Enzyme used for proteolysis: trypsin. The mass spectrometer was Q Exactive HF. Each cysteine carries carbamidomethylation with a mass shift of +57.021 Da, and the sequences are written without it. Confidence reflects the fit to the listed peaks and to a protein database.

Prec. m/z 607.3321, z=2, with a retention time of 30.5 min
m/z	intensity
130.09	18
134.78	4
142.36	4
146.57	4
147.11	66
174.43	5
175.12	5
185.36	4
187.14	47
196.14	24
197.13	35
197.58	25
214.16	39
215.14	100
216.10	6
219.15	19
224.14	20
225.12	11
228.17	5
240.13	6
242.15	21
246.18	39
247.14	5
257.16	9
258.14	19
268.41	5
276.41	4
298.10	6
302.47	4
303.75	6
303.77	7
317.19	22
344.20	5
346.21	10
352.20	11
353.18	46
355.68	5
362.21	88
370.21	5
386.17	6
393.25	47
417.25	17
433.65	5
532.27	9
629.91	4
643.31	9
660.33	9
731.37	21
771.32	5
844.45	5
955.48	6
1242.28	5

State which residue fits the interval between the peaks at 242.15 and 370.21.
Spacing 128.06 -> glutamine (Q), residue mass 128.06.

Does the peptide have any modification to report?
None to report.

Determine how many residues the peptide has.
It has 11 residues.

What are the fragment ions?
147.11 -> y1; 346.21 -> y3; 417.25 -> y4; 532.27 -> y5; 660.33 -> y6; 731.37 -> y7; 844.45 -> y8; 242.15 -> b2; 370.21 -> b3; 130.09 -> y1-NH3; 257.16 -> y2-H2O; 258.14 -> y2-NH3; 643.31 -> y6-NH3; 955.48 -> y9-NH3; 224.14 -> b2-H2O; 225.12 -> b2-NH3; 352.20 -> b3-H2O; 353.18 -> b3-NH3; 214.16 -> a2; 386.17 -> AQDA internal

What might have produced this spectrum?
1) QLQLAQDAAQK | firm

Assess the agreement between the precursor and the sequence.
The mass error is +2.8 ppm, as the calculated m/z is 607.3304.

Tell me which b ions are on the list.
b2 and b3.

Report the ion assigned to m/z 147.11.
At m/z 147.11 the ion is y1, which denotes the last residue (K), charge 1+.

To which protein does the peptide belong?
Plectin (PLEC, A0A9L0RSR0), residues 2265 to 2275.